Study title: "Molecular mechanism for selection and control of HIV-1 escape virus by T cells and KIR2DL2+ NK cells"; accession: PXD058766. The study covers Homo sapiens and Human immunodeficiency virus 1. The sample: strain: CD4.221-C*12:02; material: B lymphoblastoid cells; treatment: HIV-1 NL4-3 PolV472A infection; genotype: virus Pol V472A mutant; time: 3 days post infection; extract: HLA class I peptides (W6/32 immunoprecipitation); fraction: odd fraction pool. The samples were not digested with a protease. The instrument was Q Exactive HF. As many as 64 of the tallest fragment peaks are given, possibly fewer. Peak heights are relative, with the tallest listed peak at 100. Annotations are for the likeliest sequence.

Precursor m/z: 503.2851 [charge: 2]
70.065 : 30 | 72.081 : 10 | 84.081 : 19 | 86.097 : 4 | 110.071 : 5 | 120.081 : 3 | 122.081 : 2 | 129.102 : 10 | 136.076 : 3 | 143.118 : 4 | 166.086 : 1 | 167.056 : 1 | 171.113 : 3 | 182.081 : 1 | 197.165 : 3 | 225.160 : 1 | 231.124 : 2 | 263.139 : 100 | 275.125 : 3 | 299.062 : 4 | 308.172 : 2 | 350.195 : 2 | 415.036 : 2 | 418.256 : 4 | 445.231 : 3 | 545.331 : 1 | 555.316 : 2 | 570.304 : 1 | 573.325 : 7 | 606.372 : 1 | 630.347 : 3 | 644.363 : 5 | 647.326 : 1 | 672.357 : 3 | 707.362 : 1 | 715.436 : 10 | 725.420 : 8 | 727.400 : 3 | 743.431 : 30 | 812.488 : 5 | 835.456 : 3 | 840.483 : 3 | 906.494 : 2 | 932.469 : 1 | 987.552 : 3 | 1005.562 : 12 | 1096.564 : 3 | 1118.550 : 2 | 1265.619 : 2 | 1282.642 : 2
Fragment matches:
70.065	immonium P
72.081	immonium V
84.081	immonium K-17
86.097	immonium L/I
110.071	immonium H
120.081	immonium F
143.118	a2
166.086	y1
171.113	b2
263.139	y2
275.125	internal HH
308.172	internal HGI
418.256	b4-18
445.231	internal HHGI
545.331	a5
555.316	b5-18
570.304	y5
573.325	b5
630.347	b6
707.362	y6
715.436	a7
725.420	b7-18
743.431	b7
812.488	a8
835.456	y7
840.483	b8
906.494	y8
1005.562	precursor
Peptide matches:
- VAKHHGIPF 99%
Formula: C48H72N14O10 | Share of listed intensity explained: 83% | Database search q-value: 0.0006 | Species: Homo sapiens | Neutral mass: 1004.556 Da | Residues the ladder does not order: none